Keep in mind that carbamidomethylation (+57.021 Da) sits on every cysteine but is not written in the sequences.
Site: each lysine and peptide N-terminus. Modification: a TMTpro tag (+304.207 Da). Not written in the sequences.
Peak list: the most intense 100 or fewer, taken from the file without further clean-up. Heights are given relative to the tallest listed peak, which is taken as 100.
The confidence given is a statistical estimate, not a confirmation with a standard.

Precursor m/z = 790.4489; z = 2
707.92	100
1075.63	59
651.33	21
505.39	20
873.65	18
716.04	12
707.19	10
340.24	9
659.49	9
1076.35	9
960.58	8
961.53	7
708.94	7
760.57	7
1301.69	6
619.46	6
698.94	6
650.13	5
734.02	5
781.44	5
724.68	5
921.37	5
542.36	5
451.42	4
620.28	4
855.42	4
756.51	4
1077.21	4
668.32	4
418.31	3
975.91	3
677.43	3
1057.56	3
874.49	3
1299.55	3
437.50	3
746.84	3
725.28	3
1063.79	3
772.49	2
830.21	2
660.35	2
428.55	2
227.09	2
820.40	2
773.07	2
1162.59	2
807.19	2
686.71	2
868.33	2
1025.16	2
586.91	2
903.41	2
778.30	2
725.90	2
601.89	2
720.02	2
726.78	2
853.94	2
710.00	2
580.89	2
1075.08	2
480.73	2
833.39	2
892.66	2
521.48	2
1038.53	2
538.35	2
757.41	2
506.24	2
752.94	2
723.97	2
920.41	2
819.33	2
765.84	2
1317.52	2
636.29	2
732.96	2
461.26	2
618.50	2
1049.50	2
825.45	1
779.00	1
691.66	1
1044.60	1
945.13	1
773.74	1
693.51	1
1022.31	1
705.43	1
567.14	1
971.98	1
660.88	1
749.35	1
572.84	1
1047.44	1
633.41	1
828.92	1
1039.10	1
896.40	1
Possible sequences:
#1 IVAATLSDPELF: 99%
Mods: only the fixed ones; Error: +0.2 ppm; Backbone bonds with an ion: 7 of 11; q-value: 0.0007; From protein: Aspartate aminotransferase, cytoplasmic (Got1, P05201); Species: Mus musculus; Specificity: one end was not made by the enzyme
Annotation:
418.31,b1
505.39,y4
506.24,y4 iso1
659.49,b4
660.35,b4 iso1
707.19,y6
760.57,b5
781.44,prec-H2O++
820.40,y7
855.42,b6-H2O
873.65,b6
874.49,b6 iso1
921.37,y8
960.58,b7
1057.56,b8-H2O
1075.63,b8
1162.59,y11
1301.69,b10

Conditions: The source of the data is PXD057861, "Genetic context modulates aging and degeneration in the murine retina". In terms of species, the sample is from Mus musculus. Proteomics part of a multi-omics study of retinal aging across nine genetically diverse mouse strains (C57BL/6J, 129S1/SvImJ, NZO/HlLtJ, WSB/EiJ, CAST/EiJ, PWK/PhJ, NOD/ShiLtJ, A/J, BALB/cJ) at 4, 12 and 18+ months in both sexes. Retinal samples were randomized into TMTpro 16-plex multiplexes with a pooled carrier channel, so each run mixes strains and ages. The sample: material: retina; mixed conditions: nine mouse strains at 4, 12 and 18 months, both sexes, plus pooled carrier channel. The peptides result from digestion with trypsin. The mass spectrometer used was Orbitrap Eclipse, with CID as the fragmentation method. Fragment masses are of low resolution, good to about 0.5 m/z.